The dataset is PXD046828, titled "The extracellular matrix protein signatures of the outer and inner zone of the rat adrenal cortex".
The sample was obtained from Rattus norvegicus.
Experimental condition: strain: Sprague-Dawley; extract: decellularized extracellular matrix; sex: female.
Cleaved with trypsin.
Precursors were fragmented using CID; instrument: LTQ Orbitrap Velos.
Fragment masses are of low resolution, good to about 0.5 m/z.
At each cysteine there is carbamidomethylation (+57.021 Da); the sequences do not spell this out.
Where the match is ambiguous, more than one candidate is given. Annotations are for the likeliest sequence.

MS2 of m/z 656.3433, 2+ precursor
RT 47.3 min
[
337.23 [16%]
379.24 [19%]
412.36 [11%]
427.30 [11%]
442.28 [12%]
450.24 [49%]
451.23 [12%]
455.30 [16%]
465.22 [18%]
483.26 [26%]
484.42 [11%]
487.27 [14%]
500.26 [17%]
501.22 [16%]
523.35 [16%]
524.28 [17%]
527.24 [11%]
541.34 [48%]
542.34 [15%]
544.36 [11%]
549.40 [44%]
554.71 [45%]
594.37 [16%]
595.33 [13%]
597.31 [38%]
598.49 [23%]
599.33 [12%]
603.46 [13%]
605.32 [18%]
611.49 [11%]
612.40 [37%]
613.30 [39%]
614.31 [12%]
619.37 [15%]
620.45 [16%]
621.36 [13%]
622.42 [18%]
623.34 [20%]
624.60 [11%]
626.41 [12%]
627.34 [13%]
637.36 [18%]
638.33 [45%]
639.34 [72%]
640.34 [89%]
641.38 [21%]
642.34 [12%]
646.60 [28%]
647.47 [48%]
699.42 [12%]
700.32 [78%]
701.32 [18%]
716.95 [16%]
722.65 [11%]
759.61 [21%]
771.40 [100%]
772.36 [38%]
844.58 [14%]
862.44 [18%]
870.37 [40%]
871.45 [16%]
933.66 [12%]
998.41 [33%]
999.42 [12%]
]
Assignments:
| m/z | ion |
|---|---|
| 771.40 | y7 |
| 700.32 | y6 |
| 450.24 | y4 |
| 541.34 | b5 |
| 647.47 | parent-H2O++ |
| 549.40 | y10++ |
| 870.37 | y8 |
| 613.30 | y5 |
| 772.36 | y7 isotope |
| 612.40 | b6 |
| 998.41 | y9 |
| 379.24 | y3 |
| 701.32 | y6 isotope |
| 862.44 | b8 |
| 524.28 | b5-NH3 |
| 871.45 | y8 isotope |
| 594.37 | b6-H2O |
| 523.35 | b5-H2O |
| 542.34 | b5 isotope |
| 442.28 | b4 |
| 699.42 | b7 |
| 614.31 | y5 isotope |
| 451.23 | y4 isotope |
| 999.42 | y9 isotope |
Best candidate: TLVQVASYAM[+15.9949]GR (very high)
Molecular formula: C56H94N16O18S | Theoretical neutral mass: 1310.6653 Da | Mass error: +5.2 ppm | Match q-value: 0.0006 | Protein's organism: Rattus norvegicus | Observed mass: 1310.672 Da